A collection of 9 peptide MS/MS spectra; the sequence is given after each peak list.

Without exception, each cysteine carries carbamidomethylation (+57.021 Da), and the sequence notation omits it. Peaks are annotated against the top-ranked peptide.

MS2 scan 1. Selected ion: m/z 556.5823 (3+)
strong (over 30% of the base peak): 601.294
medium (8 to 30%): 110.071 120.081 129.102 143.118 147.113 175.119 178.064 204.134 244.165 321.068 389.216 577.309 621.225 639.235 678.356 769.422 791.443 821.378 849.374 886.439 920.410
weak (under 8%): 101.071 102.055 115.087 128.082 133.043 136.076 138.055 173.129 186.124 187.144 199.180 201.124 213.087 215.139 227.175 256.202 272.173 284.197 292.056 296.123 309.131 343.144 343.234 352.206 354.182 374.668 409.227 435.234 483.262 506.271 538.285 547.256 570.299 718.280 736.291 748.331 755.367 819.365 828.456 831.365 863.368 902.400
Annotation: 601.294 = y5, 920.410 = b8, 175.119 = y1, 821.378 = a7, 389.216 = y3, 110.071 = immonium H, 621.225 = b5-H2O, 849.374 = b7, 639.235 = b5, 831.365 = b7-H2O, 718.280 = b6-H2O, 902.400 = b8-H2O, 819.365 = y7, 102.055 = a1, 748.331 = y6, 755.367 = y7-CH4SO, 374.668 = y6++, 736.291 = b6, 101.071 = immonium Q, 213.087 = internal DP
Assignment: EEQHDPLAM[Oxidation]PDVDR, almost certain, 99%
Precursor mass error: -0.4 ppm; Matched intensity: 46%; Cleavages seen: 7 of 13; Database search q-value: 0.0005; Order not shown by the fragments: E1-D5, P10-D11, V12-D13

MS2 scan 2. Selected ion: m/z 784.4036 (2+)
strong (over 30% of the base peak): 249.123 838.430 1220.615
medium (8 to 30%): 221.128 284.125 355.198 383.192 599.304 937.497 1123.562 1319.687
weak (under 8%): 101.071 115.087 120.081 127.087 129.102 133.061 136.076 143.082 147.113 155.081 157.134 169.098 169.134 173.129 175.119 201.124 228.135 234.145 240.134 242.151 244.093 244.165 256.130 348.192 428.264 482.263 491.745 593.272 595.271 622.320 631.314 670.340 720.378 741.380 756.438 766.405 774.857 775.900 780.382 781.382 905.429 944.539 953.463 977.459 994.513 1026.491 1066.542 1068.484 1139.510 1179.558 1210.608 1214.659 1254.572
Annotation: 1220.615 = y12, 838.430 = y8, 249.123 = b2, 383.192 = internal VPGE, 221.128 = a2, 284.125 = internal PGE, 599.304 = y5, 355.198 = y3-H2O, 1123.562 = y11, 937.497 = y9, 1319.687 = y13, 244.165 = y2, 348.192 = b3, 595.271 = internal PAAPEE, 670.340 = y6, 155.081 = internal PG, 129.102 = y1-H2O, 147.113 = y1, 631.314 = b6, 240.134 = internal PAA, 741.380 = y7, 169.098 = internal PA, 120.081 = immonium F, 127.087 = internal PG-CO, 143.082 = internal AA, 115.087 = internal AA-CO
Assignment: TFVPGEVPAAPEEPK, almost certain, 99%
Precursor mass error: -0.2 ppm; Matched intensity: 84%; Cleavages seen: 10 of 14; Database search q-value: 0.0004; Order not shown by the fragments: T1-F2, G5-E6, P11-E13

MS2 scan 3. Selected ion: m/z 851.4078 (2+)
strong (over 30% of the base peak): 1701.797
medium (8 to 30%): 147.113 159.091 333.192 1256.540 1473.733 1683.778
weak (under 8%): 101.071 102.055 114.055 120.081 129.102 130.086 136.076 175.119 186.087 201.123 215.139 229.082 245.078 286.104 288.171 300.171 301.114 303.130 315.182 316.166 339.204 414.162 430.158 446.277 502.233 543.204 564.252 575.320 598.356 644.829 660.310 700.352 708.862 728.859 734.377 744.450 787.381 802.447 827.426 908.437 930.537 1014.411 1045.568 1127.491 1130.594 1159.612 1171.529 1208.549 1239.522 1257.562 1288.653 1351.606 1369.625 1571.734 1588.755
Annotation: 333.192 = y2, 159.091 = immonium W, 1473.733 = y12, 147.113 = y1, 1256.540 = b11, 1588.755 = y13, 1369.625 = b12, 1159.612 = y9, 129.102 = y1-H2O, 446.277 = y3, 1014.411 = b9, 1127.491 = b10, 1288.653 = y10, 301.114 = internal DGQ, 575.320 = y4, 130.086 = y1-NH3, 229.082 = b2, 286.104 = b3, 930.537 = y7, 1571.734 = y13-NH3, 1045.568 = y8, 316.166 = y2-NH3, 644.829 = y10++, 1351.606 = b12-H2O, 414.162 = b4, 543.204 = b5, 802.447 = y6, 114.055 = b1, 101.071 = immonium Q, 186.087 = internal GQ, 315.182 = y2-H2O, 708.862 = y11++, 1239.522 = b11-NH3, 700.352 = y11-NH3++, 102.055 = immonium E, 728.859 = y12-NH3++, 564.252 = b10++, 430.158 = internal DGQE, 300.171 = internal IW
Assignment: [Acetyl]-ADGQENDKNIEIWK, almost certain, 99%
Precursor mass error: +0.3 ppm; Matched intensity: 54%; Cleavages seen: 13 of 13; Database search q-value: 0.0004; Order not shown by the fragments: none

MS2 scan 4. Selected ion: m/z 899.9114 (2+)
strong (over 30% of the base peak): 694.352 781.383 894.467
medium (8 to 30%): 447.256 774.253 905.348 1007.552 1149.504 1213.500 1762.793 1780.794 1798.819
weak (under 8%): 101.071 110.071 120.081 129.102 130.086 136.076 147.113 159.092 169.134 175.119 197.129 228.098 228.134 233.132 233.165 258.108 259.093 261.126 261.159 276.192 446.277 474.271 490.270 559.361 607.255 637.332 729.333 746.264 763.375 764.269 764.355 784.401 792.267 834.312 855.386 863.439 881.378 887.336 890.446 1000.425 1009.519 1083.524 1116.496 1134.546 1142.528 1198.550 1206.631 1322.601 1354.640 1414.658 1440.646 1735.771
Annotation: 1198.550 = y11, 175.119 = y1, 159.092 = immonium W, 136.076 = immonium Y, 1083.524 = y10, 863.439 = y8, 1354.640 = y13, 259.093 = b2, 1134.546 = y11-CH4SO
Assignment: EEWGVDGYGSM[Oxidation]NGLIR, highly likely, 90%
Precursor mass error: +5.0 ppm; Matched intensity: 7%; Cleavages seen: 6 of 15; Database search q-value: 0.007; Order not shown by the fragments: G4-V5, G7-Y8, G9-I15

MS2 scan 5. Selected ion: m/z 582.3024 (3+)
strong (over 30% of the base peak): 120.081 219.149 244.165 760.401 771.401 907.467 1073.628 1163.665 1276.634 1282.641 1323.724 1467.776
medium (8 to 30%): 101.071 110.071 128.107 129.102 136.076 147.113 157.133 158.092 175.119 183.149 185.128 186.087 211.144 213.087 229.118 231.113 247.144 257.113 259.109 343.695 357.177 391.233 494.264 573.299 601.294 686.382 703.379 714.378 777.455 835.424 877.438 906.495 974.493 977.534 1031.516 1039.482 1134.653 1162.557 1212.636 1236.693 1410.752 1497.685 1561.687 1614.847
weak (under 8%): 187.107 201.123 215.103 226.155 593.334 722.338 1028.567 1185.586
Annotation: 244.165 = y2, 771.401 = b7, 714.378 = b6, 974.493 = y8, 601.294 = b5, 136.076 = immonium Y, 101.071 = immonium Q, 147.113 = y1, 573.299 = a5, 1031.516 = y9, 129.102 = y1-H2O, 877.438 = y7, 686.382 = a6, 226.155 = y2-H2O
Assignment: SDRELLGPDNQYLPK, highly likely, 90%
Precursor mass error: +3.6 ppm; Matched intensity: 22%; Cleavages seen: 6 of 14; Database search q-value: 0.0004; Order not shown by the fragments: S1-L5, D9-L13

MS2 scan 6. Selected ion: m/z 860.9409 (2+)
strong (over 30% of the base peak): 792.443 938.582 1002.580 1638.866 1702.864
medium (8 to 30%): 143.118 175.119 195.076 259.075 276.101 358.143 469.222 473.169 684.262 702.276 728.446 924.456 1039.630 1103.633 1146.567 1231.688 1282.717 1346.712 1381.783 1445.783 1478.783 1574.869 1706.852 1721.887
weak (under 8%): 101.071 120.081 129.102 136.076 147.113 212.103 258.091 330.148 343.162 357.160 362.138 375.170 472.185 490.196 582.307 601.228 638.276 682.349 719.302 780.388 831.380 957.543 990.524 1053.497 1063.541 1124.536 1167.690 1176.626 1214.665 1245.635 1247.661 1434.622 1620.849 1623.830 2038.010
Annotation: 1002.580 = y8, 938.582 = y8-CH4SO, 792.443 = y6, 1103.633 = y9, 259.075 = b2-NH3, 276.101 = b2, 1346.712 = y11, 702.276 = b6-NH3, 1445.783 = y12, 728.446 = y6-CH4SO, 1039.630 = y9-CH4SO, 473.169 = b4-NH3, 1231.688 = y10, 1282.717 = y11-CH4SO, 1381.783 = y12-CH4SO, 358.143 = b3-NH3, 469.222 = y3, 175.119 = y1, 1167.690 = y10-CH4SO, 120.081 = immonium F, 490.196 = b4, 582.307 = y4, 472.185 = b4-H2O, 362.138 = internal M[Oxidation]VD, 375.170 = b3, 212.103 = b2-CH4SO, 719.302 = b6, 258.091 = b2-H2O, 1214.665 = y10-NH3, 101.071 = a1, 601.228 = b5-NH3, 357.160 = b3-H2O, 343.162 = internal VDQ
Assignment: QM[Oxidation]VDQTPLPLLFM[Oxidation]R, almost certain, 99%
Precursor mass error: -0.9 ppm; Matched intensity: 59%; Cleavages seen: 9 of 13; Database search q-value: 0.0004; Order not shown by the fragments: Q1-M2, P7-L8, P9-L10, F12-M13

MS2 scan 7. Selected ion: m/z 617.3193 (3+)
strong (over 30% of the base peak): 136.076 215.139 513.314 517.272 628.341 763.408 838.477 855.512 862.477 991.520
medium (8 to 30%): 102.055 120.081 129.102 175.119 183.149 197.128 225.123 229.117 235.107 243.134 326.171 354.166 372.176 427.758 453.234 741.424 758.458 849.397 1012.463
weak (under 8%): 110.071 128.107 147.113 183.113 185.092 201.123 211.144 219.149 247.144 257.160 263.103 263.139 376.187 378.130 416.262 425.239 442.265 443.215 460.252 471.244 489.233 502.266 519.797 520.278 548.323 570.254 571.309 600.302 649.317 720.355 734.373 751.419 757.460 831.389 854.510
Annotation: 513.314 = y4, 838.477 = y7, 136.076 = immonium Y, 628.341 = y5, 741.424 = y6, 326.171 = internal PLD, 849.397 = b7, 102.055 = immonium E, 175.119 = y1, 1012.463 = b8, 720.355 = b6, 257.160 = y4++, 649.317 = b5, 520.278 = b4, 831.389 = b7-H2O, 489.233 = internal YPLD, 502.266 = b4-H2O, 416.262 = y3, 442.265 = internal KLEA, 443.215 = internal LEAE
Assignment: DYKLEAEYPLDPLQR, highly likely, 90%
Precursor mass error: +5.6 ppm; Matched intensity: 40%; Cleavages seen: 10 of 14; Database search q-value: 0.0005; Order not shown by the fragments: D1-L4, L13-Q14

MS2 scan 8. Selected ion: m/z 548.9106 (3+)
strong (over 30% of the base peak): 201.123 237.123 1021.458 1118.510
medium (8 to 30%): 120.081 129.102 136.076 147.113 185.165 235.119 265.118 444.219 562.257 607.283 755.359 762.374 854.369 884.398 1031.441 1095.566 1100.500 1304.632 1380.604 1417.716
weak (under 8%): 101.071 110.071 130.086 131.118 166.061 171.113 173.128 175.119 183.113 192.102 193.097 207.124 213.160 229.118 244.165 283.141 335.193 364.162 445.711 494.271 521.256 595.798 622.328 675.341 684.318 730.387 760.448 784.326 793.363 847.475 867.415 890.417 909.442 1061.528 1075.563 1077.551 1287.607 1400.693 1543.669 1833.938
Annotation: 1118.510 = y10, 237.123 = a2, 1021.458 = y9, 884.398 = y8, 136.076 = immonium Y, 1380.604 = y12, 755.359 = y7, 120.081 = immonium F, 235.119 = internal PH, 129.102 = y1-H2O, 265.118 = b2, 1100.500 = y10-H2O, 147.113 = y1, 335.193 = y3, 1543.669 = y13, 684.318 = y6, 110.071 = immonium H, 130.086 = y1-NH3, 521.256 = y5, 364.162 = internal PHE, 207.124 = internal PH-CO
Assignment: TYFDPHEAYADSTK, almost certain, 99%
Precursor mass error: -0.2 ppm; Matched intensity: 58%; Cleavages seen: 10 of 13; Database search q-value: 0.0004; Order not shown by the fragments: F3-D4, A10-D11, S12-T13

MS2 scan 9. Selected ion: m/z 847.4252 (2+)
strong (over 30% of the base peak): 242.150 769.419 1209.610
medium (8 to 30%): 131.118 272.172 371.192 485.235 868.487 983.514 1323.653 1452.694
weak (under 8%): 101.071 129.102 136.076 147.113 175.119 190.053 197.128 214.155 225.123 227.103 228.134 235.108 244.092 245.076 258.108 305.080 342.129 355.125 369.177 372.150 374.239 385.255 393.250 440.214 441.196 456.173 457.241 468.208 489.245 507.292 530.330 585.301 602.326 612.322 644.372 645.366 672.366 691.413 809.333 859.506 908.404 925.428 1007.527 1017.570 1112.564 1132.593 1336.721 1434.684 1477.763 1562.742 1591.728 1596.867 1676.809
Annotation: 1209.610 = y11, 769.419 = y7, 242.150 = b2, 1452.694 = y13, 868.487 = y8, 1323.653 = y12, 272.172 = y2, 983.514 = y9, 371.192 = b3, 485.235 = b4, 1112.564 = y10, 225.123 = b2-NH3, 925.428 = b8, 385.255 = y3, 342.129 = internal PED, 1434.684 = y13-H2O, 245.076 = internal ED, 372.150 = internal QEN, 175.119 = y1, 441.196 = internal PEDV, 258.108 = internal QE, 1562.742 = y14-H2O, 468.208 = b4-NH3, 244.092 = internal EN, 809.333 = b7-NH3, 101.071 = immonium Q, 457.241 = a4, 908.404 = b8-NH3, 456.173 = internal NPED, 214.155 = a2, 672.366 = y6, 227.103 = internal PE, 197.128 = internal VP
Assignment: LQENPEDVPTGELPR, almost certain, 99%
Precursor mass error: +2.3 ppm; Matched intensity: 81%; Cleavages seen: 11 of 14; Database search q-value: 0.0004; Order not shown by the fragments: L1-Q2, T10-E12

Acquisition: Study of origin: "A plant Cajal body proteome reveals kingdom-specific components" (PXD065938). The sample was prepared from Nicotiana benthamiana. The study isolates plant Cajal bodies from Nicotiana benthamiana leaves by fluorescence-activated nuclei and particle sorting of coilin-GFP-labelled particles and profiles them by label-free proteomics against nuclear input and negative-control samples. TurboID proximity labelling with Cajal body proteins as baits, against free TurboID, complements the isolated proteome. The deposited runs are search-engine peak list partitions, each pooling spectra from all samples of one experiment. Protein cleavage by trypsin. Peaks come from MaxQuant's processed lists, in which most multiply charged fragments are given as 1+.